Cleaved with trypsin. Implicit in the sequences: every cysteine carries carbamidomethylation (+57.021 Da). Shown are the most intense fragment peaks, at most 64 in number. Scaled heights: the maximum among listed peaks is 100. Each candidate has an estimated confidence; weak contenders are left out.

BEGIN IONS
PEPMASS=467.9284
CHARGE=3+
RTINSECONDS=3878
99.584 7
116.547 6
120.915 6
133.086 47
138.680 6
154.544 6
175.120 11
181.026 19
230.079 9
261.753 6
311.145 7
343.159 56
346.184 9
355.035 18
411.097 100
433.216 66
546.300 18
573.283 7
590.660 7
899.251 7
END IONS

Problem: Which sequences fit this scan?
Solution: NDLLITSVLSGNR (confident)

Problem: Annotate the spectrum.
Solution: 175.120 y1, 230.079 b2, 343.159 b3, 346.184 y3, 433.216 y4, 546.300 y5

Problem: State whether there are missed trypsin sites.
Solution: Missed cleavages: none.